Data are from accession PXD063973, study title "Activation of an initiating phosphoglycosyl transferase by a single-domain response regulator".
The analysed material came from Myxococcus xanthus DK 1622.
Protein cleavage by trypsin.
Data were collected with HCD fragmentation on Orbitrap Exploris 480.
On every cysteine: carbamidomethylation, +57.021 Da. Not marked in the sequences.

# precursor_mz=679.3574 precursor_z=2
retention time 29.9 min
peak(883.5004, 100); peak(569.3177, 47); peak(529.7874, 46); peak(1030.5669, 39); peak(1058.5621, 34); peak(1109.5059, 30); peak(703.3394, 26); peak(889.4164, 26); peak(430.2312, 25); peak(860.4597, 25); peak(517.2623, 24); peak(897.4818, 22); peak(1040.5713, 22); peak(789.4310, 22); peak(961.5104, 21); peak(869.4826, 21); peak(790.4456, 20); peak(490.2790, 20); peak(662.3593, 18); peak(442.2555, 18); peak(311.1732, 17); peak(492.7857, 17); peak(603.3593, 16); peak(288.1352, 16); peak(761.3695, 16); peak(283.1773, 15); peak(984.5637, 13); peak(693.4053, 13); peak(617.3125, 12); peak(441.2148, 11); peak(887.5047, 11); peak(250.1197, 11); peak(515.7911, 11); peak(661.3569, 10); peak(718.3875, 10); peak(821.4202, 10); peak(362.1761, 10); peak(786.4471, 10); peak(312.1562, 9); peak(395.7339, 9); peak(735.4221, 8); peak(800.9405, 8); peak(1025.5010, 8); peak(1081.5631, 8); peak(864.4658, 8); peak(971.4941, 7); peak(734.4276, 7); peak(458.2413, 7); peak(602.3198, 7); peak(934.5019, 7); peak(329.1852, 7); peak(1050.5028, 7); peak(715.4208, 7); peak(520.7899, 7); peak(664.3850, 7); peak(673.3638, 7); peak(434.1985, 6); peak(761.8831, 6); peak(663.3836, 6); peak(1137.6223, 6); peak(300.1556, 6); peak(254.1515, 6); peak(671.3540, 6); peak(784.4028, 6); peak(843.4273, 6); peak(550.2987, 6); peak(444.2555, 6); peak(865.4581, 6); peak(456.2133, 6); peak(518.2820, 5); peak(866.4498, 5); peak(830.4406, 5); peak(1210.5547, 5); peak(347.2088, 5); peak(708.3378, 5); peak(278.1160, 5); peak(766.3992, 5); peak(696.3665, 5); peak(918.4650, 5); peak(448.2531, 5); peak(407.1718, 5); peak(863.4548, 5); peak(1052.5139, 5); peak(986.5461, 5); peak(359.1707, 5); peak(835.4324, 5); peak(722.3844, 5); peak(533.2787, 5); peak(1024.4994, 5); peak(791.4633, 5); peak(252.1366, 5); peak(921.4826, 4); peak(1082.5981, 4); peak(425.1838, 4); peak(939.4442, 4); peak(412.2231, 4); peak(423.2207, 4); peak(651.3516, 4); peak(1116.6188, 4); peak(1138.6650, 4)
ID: EGLPTAADIPFAR (0.99)
Molecular formula: C61H96N16O19; Precursor error: -2.6 ppm; Share of listed intensity explained: 20%; Backbone bonds with an ion: 7 of 12; From protein: GNAT family N-acetyltransferase (MXAN_6093, Q1CZE5); Precursor neutral mass: 1356.700 Da; Order not fixed by the main ion series: E1-L3, P10-R13
Fragment assignments: 300.1556 is b3, 490.2790 is y4, 520.7899 is y10-H2O++, 529.7874 is y10++, 603.3593 is y5, 718.3875 is y6, 789.4310 is y7, 843.4273 is y8-NH3, 860.4597 is y8, 961.5104 is y9, 1040.5713 is y10-H2O, 1058.5621 is y10
Another precursor seems to contribute: FTGYWWSPDAK, 2+, precursor 679.32. Ions: 430.2312 is y4, 517.2623 is y5, 703.3394 is y6, 889.4164 is y7, 1109.5059 is y9, 1210.5547 is y10